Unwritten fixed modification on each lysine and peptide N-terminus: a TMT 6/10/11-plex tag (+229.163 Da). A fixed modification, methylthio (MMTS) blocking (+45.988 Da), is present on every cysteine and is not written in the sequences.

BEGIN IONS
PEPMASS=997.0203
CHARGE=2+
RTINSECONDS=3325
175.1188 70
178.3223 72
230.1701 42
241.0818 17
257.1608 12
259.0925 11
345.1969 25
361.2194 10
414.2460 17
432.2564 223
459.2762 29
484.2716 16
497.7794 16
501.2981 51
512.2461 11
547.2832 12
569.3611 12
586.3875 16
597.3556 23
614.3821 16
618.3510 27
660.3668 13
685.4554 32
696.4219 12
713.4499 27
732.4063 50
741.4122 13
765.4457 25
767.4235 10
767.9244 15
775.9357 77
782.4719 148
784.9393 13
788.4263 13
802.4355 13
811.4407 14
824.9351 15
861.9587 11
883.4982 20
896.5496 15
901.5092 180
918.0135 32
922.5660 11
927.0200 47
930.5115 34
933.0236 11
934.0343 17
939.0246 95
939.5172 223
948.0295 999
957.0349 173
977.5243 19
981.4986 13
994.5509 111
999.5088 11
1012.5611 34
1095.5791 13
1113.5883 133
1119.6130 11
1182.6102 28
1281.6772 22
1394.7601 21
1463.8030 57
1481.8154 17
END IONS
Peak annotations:
175.1188 → y1
361.2194 → y3
432.2564 → y4
547.2832 → y5
660.3668 → y6
788.4263 → y7
901.5092 → y8
1113.5883 → y10
345.1969 → b1
501.2981 → b2
614.3821 → b3
713.4499 → b4
257.1608 → y2-NH3
414.2460 → y4-H2O
883.4982 → y8-H2O
999.5088 → y9-NH3
1095.5791 → y10-H2O
1182.6102 → y11-H3PO4
1281.6772 → y12-H3PO4
1394.7601 → y13-H3PO4
775.9357 → y14-H3PO4 2+
484.2716 → b2-NH3
597.3556 → b3-NH3
696.4219 → b4-NH3
782.4719 → b5-H3PO4
994.5509 → b7-H3PO4
497.7794 → b7-H3PO4 2+
618.3510 → b9-H3PO4 2+
1463.8030 → b11-H3PO4
732.4063 → b11-H3PO4 2+
767.9244 → b12-H3PO4 2+
811.4407 → b13-H3PO4 2+
586.3875 → a3
685.4554 → a4
948.0295 → parent-H3PO4 2+
230.1701 → intact tag
Plausible peptides:
* DRIVS(+79.97)PDLQLDASVR (0.99)
Modifications: phosphorylation on S5; Elemental formula: C79[13C]4H143N23[15N]O30P; Calculated mass: 1992.0244 Da; Mass error: +0.8 ppm; Intensity explained: 72%; Backbone bonds with an ion: 12 of 14; Protein: Titin (Ttn, A2ASS6); Position in protein: 18306-18320; Organism: Mus musculus

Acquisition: Taxon: Mus musculus. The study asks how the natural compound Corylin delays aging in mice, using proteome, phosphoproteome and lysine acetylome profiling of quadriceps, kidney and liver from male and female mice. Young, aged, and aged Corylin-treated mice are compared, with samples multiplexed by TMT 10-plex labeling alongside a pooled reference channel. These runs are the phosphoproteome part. Digested with trypsin. These spectra were measured on Orbitrap Fusion Lumos.